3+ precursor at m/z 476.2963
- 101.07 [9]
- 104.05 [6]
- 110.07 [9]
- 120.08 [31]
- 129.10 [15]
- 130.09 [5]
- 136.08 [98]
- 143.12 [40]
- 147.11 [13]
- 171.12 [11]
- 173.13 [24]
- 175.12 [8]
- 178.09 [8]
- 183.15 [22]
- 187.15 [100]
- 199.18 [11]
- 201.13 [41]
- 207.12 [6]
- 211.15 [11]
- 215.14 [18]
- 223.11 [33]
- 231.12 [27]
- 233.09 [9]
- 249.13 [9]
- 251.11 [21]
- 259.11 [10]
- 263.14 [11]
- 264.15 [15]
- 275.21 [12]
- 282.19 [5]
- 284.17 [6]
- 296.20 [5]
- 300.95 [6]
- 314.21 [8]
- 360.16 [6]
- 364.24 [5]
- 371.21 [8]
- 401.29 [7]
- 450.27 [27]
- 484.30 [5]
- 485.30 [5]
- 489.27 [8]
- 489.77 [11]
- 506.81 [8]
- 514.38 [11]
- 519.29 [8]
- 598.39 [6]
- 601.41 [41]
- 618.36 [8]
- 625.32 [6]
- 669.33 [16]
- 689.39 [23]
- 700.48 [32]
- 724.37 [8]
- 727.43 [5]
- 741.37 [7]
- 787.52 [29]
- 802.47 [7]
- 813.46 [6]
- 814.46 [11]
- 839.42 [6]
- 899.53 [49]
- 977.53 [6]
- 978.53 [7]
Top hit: TLSLLPIAVEDKK [almost certain]
Formula: C65H115N15O20
Calculated mass: 1425.8443 Da
Mass error: +15.9 ppm
Protein: Glycosyl hydrolase family 8 (RAK27_11135, A0AAW9JX64)
Taxon: Carnobacterium maltaromaticum
Observed mass: 1425.867 Da
Residues the ladder does not order: T1-L2, S3-L4, E10-D11
Labelled peaks: 129.10 [y1-H2O+]; 130.09 [y1-NH3+]; 147.11 [y1+]; 187.15 [a2+]; 215.14 [b2+]; 275.21 [y2+]; 282.19 [int. PIA]; 296.20 [int. LSL-H2O]; 314.21 [int. LSL]; 450.27 [y8++]; 506.81 [y9++]; 519.29 [y4+]; 618.36 [y5+]; 689.39 [y6+]; 802.47 [y7+]; 899.53 [y8+]

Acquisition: Sample conditions: material: bacterial cells; medium: meat simulation medium; time: exponential growth phase. Proteins were digested with trypsin. Note that the data were acquired on Q Exactive HF-X with HCD fragmentation.